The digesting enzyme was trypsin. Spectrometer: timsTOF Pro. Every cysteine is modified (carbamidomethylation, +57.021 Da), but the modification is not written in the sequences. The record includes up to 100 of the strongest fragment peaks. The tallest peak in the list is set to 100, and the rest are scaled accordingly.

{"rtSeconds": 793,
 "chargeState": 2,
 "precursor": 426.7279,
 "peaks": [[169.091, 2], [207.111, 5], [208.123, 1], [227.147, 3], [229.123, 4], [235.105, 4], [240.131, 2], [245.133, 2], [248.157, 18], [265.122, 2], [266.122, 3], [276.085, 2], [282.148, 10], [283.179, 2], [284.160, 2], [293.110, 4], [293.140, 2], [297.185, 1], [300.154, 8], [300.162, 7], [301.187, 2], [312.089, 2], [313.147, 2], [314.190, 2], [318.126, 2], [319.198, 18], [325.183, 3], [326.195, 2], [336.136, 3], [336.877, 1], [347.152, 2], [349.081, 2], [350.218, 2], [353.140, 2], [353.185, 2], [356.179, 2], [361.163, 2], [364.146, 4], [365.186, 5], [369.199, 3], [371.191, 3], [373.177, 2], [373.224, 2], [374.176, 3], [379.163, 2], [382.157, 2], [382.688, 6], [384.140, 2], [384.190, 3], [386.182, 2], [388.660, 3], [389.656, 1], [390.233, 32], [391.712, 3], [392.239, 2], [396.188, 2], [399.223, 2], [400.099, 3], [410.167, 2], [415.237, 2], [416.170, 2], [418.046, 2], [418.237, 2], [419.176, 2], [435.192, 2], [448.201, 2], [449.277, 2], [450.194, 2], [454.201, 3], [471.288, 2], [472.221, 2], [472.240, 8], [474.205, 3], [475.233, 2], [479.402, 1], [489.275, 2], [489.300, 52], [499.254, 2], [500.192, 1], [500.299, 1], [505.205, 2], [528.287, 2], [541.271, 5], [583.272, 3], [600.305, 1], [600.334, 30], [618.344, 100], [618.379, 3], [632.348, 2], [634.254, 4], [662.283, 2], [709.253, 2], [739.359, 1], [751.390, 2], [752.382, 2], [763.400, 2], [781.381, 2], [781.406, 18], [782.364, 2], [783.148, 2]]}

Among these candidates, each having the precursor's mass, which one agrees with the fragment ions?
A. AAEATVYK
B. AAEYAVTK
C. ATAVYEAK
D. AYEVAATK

Candidate D. Looking at matched b and y ions, we get 1 for A, 3 for B, 1 for C and 8 for D.

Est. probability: 99%
Interpreted peaks:
ion	m/z
y6	618.344
y5	489.300
y4	390.233
y6-H2O	600.334
y7	781.406
y2	248.157
y3	319.198
internal EVA	300.154
y7-NH3²⁺	382.688
a2	207.111
b3	364.146
internal YE	293.110
b2	235.105
internal EVAA	371.191
y5-H2O	471.288
y7-H2O	763.400
y3-H2O	301.187